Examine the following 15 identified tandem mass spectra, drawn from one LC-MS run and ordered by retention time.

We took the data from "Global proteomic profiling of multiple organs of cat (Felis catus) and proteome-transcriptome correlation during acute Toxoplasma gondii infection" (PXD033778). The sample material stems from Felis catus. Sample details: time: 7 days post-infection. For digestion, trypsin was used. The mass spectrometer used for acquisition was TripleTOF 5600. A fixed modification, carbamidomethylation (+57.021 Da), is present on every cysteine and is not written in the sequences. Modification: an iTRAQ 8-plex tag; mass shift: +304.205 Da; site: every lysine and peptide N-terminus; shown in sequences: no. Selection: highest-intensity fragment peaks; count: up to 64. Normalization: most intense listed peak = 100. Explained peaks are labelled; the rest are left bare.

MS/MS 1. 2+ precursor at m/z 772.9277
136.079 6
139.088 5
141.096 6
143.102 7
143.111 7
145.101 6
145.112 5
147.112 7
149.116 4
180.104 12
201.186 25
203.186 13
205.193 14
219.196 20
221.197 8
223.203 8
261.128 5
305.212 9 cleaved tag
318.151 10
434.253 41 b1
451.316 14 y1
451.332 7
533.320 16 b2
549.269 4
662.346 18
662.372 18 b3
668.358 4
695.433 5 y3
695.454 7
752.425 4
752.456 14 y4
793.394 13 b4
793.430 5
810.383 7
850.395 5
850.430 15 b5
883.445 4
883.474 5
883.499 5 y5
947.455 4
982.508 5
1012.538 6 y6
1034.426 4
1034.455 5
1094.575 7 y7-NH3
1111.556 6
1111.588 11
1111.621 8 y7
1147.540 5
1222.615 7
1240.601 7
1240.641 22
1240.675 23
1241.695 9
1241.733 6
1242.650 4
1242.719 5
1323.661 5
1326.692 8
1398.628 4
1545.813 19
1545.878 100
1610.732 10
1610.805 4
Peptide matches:
  EVEMGPFK (0.99)
Precursor mass error: -7.8 ppm
Share of listed intensity explained: 25%
Order taken from the database: P6-F7

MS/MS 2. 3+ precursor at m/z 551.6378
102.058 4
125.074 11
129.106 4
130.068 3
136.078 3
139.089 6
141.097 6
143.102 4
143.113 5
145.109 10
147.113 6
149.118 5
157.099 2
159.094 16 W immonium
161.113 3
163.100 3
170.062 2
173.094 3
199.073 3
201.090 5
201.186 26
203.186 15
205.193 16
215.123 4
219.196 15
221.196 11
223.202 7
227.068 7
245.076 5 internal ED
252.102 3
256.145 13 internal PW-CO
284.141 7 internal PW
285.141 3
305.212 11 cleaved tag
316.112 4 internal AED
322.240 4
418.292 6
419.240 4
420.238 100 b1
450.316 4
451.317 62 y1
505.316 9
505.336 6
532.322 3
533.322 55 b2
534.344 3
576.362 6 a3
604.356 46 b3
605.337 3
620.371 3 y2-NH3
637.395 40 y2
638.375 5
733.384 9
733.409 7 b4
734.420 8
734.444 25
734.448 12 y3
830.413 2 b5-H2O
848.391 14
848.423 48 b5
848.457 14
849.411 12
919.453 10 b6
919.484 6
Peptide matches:
  DLAEDAPWK (0.99)
Precursor mass error: -7.0 ppm
Share of listed intensity explained: 57%
Order taken from the database: none

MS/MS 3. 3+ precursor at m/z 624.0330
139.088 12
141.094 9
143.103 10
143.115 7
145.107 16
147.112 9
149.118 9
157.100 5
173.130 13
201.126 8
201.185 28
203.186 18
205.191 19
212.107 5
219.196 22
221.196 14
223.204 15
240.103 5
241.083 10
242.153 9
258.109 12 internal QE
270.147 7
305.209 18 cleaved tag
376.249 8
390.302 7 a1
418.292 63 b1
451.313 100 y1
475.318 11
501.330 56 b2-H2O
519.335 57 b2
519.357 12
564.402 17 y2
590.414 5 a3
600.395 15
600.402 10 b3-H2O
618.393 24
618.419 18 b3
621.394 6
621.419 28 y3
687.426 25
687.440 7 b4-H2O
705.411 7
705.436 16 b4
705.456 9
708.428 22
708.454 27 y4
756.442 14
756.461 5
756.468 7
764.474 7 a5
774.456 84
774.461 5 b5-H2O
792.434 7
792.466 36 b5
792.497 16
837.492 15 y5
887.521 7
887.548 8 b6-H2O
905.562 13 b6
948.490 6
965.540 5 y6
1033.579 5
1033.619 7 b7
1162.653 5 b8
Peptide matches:
  LTVSSLQESGLK (0.99)
Precursor mass error: -13.9 ppm
Share of listed intensity explained: 50%
Protein's organism: Felis catus
Order taken from the database: none

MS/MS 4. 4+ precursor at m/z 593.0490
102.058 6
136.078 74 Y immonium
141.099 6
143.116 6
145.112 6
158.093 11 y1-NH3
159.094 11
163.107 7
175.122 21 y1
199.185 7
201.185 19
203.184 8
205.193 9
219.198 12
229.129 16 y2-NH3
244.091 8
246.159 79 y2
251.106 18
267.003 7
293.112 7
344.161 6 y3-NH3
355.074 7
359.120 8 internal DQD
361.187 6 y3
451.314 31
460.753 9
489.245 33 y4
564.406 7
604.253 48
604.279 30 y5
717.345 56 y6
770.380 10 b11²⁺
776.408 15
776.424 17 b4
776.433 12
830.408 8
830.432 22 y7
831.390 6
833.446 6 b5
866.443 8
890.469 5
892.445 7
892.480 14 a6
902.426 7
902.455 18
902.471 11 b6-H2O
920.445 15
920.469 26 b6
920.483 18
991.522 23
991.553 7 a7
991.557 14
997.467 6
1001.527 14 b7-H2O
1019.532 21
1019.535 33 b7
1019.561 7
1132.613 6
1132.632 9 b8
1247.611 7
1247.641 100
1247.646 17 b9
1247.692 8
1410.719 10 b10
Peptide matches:
  RAEDGSVIDYELIDQDAR (0.99)
Precursor mass error: -6.1 ppm
Share of listed intensity explained: 49%
Protein's organism: Felis catus
Order taken from the database: R1-D4

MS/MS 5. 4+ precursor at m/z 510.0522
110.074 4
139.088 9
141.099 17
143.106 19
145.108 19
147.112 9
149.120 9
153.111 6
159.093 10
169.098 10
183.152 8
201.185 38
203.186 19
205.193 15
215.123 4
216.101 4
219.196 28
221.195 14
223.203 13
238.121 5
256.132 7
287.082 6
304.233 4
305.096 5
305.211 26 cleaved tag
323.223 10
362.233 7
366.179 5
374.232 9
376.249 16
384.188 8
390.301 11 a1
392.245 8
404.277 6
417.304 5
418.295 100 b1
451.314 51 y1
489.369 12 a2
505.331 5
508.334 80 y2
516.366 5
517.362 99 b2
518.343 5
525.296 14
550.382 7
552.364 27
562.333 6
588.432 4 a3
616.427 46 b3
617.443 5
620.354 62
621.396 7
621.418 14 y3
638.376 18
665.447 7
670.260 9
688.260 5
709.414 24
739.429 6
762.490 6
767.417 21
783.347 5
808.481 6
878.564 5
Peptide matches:
  LVVPASQCGSLIGK (0.99)
Precursor mass error: -5.7 ppm
Share of listed intensity explained: 42%
Order taken from the database: P4-L11

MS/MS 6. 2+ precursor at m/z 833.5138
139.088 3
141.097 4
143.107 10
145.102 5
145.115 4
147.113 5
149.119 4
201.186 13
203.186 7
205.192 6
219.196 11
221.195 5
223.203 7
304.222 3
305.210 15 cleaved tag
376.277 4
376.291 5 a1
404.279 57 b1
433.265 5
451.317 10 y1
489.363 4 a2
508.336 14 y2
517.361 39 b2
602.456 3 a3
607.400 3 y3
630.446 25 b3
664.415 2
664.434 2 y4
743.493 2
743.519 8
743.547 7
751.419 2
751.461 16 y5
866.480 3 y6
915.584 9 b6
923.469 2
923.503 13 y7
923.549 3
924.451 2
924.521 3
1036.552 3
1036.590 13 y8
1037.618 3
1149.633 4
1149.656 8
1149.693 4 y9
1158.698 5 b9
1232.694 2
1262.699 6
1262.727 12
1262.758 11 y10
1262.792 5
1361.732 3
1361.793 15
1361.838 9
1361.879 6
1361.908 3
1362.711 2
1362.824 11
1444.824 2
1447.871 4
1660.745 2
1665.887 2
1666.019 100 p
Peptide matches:
  VIILGDSGVGK (0.99)
Precursor mass error: -9.3 ppm
Share of listed intensity explained: 61%
Protein's organism: Felis catus
Order taken from the database: none

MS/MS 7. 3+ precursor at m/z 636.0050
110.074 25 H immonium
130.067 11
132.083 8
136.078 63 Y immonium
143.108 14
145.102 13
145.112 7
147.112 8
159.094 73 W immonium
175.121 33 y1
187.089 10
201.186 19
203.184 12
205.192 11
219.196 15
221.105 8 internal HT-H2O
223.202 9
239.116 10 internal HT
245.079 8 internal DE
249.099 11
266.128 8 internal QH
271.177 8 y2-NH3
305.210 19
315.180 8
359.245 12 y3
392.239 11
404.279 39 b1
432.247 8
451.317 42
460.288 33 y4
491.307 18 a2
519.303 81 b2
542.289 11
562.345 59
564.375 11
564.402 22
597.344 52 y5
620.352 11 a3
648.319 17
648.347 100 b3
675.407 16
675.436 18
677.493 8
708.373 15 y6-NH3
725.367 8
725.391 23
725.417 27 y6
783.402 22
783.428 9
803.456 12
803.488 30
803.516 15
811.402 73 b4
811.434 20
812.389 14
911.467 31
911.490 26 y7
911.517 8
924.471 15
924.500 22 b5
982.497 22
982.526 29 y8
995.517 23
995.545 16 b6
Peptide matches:
  VDEYLAWQHTALR (0.99)
Precursor mass error: -6.3 ppm
Share of listed intensity explained: 55%
Order taken from the database: A11-L12

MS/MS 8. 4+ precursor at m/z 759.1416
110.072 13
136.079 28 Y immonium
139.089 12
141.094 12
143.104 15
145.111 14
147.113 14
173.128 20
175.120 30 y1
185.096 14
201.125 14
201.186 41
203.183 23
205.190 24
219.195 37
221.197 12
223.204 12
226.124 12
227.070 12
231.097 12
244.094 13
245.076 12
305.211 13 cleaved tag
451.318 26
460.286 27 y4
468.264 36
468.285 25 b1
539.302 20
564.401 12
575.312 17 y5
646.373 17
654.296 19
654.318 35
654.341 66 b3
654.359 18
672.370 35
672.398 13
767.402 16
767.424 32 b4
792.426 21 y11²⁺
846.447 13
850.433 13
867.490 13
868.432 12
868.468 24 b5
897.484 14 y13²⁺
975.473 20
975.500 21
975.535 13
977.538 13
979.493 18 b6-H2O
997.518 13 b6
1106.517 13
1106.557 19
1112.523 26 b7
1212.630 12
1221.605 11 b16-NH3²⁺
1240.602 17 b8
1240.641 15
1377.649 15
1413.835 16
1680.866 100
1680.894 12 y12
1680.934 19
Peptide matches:
  YADLTEDQLPSCESLKDTIAR (0.99)
Precursor mass error: -7.0 ppm
Share of listed intensity explained: 30%
Protein's organism: Felis catus
Order taken from the database: A2-D3, S11-K16, T18-A20

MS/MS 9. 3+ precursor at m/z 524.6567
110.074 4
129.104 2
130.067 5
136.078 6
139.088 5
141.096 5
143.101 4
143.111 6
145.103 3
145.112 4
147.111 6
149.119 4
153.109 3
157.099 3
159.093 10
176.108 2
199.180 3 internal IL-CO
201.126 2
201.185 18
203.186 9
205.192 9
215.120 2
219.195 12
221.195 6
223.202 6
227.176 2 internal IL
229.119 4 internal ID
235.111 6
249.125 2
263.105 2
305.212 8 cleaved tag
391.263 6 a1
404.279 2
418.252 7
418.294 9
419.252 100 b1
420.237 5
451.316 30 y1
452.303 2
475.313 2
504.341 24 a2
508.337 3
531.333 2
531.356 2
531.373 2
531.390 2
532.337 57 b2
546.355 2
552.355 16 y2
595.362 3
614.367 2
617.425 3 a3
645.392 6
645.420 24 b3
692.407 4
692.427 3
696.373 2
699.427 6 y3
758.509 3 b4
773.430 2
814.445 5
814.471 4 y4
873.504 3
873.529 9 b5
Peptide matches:
  NILIDFTK (0.99)
Precursor mass error: -3.9 ppm
Share of listed intensity explained: 58%
Order taken from the database: none

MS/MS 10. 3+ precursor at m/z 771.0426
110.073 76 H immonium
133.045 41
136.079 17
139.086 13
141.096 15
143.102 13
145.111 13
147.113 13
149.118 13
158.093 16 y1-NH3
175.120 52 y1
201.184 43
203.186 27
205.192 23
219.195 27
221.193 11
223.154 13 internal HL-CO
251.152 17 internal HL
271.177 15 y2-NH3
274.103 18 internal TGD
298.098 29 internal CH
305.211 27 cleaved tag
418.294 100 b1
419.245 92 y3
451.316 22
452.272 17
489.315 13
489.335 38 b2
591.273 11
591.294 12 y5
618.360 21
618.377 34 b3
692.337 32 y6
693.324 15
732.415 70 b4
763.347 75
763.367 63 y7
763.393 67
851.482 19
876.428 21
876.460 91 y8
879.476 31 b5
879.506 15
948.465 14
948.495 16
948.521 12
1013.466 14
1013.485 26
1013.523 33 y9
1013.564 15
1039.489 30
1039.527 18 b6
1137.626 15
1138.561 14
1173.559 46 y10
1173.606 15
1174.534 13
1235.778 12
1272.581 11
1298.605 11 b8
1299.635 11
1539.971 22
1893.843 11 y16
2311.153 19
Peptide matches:
  LAENFCVCHLATGDMLR (0.99)
Precursor mass error: -7.2 ppm
Share of listed intensity explained: 53%
Protein's organism: Felis catus
Order taken from the database: G13-D14, M15-L16

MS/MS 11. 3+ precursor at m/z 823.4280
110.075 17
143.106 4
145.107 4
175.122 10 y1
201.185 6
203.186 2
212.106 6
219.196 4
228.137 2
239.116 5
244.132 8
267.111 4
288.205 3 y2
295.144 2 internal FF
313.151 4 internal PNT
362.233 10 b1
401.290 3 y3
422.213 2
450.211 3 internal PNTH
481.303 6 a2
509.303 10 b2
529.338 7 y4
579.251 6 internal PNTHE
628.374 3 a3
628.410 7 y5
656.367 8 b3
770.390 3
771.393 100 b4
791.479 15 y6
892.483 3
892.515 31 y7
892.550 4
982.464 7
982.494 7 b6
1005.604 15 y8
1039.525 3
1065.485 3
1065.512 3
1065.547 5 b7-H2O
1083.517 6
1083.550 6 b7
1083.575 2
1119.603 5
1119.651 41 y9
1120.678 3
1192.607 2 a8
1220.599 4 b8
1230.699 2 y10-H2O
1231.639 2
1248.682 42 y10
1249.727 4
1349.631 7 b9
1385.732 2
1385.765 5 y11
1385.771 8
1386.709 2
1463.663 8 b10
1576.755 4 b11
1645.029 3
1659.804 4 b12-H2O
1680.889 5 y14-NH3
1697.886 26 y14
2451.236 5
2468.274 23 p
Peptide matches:
  GFFDPNTHENLTYVQLLR (0.99)
Precursor mass error: -7.3 ppm
Share of listed intensity explained: 77%
Protein's organism: Felis catus
Order taken from the database: P5-N6

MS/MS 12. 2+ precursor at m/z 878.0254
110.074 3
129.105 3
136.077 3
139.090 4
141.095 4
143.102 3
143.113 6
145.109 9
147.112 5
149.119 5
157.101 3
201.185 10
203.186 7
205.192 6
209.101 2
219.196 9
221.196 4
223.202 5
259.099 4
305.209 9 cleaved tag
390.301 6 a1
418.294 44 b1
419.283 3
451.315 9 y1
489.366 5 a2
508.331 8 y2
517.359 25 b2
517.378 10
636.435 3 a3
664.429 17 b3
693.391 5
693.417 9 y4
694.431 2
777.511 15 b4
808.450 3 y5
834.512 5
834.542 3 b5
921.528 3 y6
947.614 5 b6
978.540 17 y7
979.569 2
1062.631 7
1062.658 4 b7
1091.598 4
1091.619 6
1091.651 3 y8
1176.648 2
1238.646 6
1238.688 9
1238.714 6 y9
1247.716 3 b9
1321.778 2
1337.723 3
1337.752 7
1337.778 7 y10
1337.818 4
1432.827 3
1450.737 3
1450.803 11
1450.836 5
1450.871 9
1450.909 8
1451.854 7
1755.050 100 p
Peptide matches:
  LVFLGLDNAGK (0.99)
Precursor mass error: -10.8 ppm
Share of listed intensity explained: 58%
Order taken from the database: N8-A9

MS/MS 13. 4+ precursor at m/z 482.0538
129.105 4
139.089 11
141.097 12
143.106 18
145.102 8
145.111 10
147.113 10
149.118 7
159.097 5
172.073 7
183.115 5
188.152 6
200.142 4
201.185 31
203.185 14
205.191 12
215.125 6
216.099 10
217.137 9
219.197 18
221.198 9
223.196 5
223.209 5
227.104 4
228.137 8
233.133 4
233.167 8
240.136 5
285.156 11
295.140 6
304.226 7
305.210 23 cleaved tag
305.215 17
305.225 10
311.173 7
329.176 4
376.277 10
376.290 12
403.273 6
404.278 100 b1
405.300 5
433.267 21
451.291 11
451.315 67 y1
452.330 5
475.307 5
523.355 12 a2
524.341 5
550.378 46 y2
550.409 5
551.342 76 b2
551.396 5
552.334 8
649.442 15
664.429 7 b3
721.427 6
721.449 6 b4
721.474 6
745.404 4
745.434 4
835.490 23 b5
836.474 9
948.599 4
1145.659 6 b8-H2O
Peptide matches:
  VFIGNLNTLVVK (0.99)
Precursor mass error: -5.7 ppm
Share of listed intensity explained: 44%
Protein's organism: Felis catus
Order taken from the database: L6-V10

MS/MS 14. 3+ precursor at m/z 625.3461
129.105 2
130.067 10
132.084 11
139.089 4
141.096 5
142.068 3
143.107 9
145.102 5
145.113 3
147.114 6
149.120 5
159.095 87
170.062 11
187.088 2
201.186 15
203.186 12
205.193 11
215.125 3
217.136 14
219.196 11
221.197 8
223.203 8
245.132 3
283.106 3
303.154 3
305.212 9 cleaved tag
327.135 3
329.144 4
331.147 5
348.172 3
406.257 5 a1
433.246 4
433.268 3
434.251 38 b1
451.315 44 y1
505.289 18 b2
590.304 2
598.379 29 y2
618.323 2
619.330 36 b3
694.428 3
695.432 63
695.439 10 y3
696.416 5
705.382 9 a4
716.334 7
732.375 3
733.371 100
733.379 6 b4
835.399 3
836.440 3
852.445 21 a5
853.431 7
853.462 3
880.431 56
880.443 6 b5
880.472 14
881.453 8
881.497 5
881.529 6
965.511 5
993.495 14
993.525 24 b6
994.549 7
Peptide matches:
  EANNFLWPFK (0.99)
Precursor mass error: -9.8 ppm
Share of listed intensity explained: 30%
Protein's organism: Felis catus
Order taken from the database: none

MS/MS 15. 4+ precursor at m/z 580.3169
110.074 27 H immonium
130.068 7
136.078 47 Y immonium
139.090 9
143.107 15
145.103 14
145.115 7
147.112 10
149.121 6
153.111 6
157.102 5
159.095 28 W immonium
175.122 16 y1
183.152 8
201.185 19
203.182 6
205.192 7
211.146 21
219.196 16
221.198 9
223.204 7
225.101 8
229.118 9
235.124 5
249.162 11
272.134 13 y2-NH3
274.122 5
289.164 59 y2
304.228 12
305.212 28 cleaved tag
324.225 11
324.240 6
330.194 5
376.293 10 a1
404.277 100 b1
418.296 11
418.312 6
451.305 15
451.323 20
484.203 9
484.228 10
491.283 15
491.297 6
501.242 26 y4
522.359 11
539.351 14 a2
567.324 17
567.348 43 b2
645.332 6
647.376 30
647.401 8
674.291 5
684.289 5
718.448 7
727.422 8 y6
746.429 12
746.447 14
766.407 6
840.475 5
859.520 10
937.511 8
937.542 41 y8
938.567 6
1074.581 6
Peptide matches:
  VYIGSFWSHPLLIPDNR (0.90)
Precursor mass error: -6.1 ppm
Share of listed intensity explained: 48%
Order taken from the database: I3-H9, P10-L11, P14-D15